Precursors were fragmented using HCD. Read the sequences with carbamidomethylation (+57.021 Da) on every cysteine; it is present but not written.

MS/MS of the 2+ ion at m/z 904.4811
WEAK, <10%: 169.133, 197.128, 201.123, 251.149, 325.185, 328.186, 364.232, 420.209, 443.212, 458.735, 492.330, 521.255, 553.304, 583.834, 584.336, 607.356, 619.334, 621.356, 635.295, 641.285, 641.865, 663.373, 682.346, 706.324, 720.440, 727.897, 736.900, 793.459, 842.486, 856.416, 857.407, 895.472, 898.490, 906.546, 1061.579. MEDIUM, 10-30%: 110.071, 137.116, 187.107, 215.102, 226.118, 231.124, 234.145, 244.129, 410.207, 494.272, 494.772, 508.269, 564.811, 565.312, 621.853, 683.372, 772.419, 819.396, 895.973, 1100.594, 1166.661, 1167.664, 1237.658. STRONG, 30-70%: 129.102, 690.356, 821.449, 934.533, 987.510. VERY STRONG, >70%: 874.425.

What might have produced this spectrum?
DVLDKHLIPAANTGESK 0.99

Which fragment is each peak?
immonium H 110.071 | y1-H2O 129.102 | a2 187.107 | b2 215.102 | y2 234.145 | DK internal 244.129 | HL internal 251.149 | b3 328.186 | HLI internal 364.232 | y4 420.209 | b4 443.212 | KHLI internal 492.330 | LDKH internal 494.272 | y5 521.255 | y12++ 619.334 | y6 635.295 | y13++ 683.372 | b6-H2O 690.356 | a7 793.459 | b7 821.449 | y9-H2O 856.416 | y9-NH3 857.407 | y9 874.425 | precursor-H2O++ 895.472 | precursor-NH3++ 895.973 | b8 934.533 | y10 987.510 | y11 1100.594 | y12 1237.658
Likely also present: RVAPEEHPVLLTEAPLNPKANREK (3+, m/z 903.50): b5 553.304 | b6 682.346 | y7 842.486 | y10 1166.661